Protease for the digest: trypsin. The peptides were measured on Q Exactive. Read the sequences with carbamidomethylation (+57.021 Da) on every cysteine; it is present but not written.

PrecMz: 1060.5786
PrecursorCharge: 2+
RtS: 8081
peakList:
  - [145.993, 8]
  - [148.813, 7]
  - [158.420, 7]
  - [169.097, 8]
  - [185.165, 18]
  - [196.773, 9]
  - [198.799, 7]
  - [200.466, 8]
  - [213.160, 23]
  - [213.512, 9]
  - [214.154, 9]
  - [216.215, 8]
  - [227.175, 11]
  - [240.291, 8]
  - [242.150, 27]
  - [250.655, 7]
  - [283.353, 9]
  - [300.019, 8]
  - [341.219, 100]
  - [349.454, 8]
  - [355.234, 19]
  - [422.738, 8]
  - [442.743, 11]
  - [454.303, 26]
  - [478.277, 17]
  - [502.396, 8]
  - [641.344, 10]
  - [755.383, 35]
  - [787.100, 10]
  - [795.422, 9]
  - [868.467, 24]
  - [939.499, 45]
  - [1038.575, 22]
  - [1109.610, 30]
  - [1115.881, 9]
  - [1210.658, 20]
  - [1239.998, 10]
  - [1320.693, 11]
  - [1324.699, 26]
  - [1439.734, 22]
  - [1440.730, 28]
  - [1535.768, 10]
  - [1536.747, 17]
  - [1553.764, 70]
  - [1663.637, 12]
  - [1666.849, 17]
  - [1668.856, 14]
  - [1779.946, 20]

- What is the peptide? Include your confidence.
  VLQLINDNTAVALNYGVFR (confidence 99%)

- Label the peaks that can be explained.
  341.219 -> b3, 1553.764 -> y14, 939.499 -> y8, 755.383 -> y6, 1109.610 -> y10, 1440.730 -> y13 13C, 242.150 -> int LQ, 454.303 -> b4, 1324.699 -> y12, 868.467 -> y7, 213.160 -> b2, 1038.575 -> y9, 1439.734 -> y13, 1779.946 -> y16, 1210.658 -> y11, 355.234 -> int LQL, 185.165 -> a2, 478.277 -> y4, 1536.747 -> y14-NH3, 1666.849 -> y15, 227.175 -> int LI, 641.344 -> y5, 1535.768 -> y14-H2O, 214.154 -> int LQ-CO